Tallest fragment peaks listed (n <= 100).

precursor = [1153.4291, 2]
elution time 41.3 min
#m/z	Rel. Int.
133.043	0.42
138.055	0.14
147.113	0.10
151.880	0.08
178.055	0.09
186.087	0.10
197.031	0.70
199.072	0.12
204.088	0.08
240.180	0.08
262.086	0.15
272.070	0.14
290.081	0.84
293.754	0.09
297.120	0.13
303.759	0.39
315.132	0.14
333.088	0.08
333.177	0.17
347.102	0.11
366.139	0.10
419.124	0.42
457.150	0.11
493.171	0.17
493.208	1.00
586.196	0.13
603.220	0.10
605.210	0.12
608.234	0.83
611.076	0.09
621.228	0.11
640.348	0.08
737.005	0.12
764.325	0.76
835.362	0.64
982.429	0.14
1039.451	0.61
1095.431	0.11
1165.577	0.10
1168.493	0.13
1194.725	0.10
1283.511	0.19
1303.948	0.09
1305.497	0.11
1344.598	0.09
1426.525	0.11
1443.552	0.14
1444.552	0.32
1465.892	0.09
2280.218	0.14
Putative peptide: C[Carbamidomethyl]EEGQC[Carbamidomethyl]VC[Carbamidomethyl]DEGFAGVDC[Carbamidomethyl]GEK 99%
Monoisotopic mass: 2304.8392 Da; Backbone bonds with an ion: 13 of 19; Organism: Equus caballus; Precursor neutral mass: 2304.844 Da
Marked peaks: [(493.208, "y4"), (290.081, "b2"), (608.234, "y5"), (764.325, "y7"), (835.362, "y8"), (1039.451, "y10"), (133.043, "a1"), (419.124, "b3"), (1283.511, "y12"), (333.177, "y3"), (262.086, "a2"), (1443.552, "y13"), (315.132, "int EGQ"), (982.429, "y9"), (272.070, "b2-H2O"), (586.196, "b5-H2O"), (297.120, "int EGQ-H2O"), (1168.493, "y11"), (347.102, "int C[Carbamidomethyl]GE"), (1426.525, "y13-NH3"), (186.087, "int GQ"), (147.113, "y1"), (333.088, "int DC[Carbamidomethyl]G")]

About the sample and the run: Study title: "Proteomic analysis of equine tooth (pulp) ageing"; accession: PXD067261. Organism(s): Equus caballus. Sample conditions: material: dental pulp of cheek tooth; extract: guanidine hydrochloride extract. Protein cleavage by trypsin. Instrument of acquisition: Q Exactive HF.